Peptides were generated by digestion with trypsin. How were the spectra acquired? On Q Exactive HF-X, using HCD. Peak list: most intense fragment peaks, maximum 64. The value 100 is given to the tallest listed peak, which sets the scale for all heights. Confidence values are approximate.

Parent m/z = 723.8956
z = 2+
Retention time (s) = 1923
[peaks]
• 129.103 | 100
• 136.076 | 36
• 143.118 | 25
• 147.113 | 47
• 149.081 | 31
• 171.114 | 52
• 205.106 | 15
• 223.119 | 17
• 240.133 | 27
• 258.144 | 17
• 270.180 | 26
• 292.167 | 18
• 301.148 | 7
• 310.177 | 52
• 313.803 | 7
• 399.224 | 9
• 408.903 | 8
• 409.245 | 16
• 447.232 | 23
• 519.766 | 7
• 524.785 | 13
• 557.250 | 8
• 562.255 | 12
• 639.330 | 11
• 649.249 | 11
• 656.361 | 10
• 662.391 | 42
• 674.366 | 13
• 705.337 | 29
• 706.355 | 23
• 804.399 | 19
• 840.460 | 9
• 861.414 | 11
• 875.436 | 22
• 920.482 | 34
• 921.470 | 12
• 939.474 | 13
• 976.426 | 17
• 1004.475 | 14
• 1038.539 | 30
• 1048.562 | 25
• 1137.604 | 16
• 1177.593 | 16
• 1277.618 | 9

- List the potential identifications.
  VAVEKEEPGVVYK (very high)

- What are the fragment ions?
  129.103 = y1-18, 136.076 = imm. Y, 143.118 = a2, 147.113 = y1, 171.114 = b2, 240.133 = int(EK-18), 258.144 = int(EK), 270.180 = b3, 292.167 = y2-18, 310.177 = y2, 399.224 = b4, 409.245 = y3, 524.785 = y9^2, 639.330 = b6-17, 656.361 = b6, 662.391 = y6, 674.366 = y12^2, 920.482 = y8, 921.470 = b9-18, 939.474 = b9, 1038.539 = b10, 1048.562 = y9, 1137.604 = b11, 1177.593 = y10

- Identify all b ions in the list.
  b2, b3, b4, b6, b9, b10 and b11.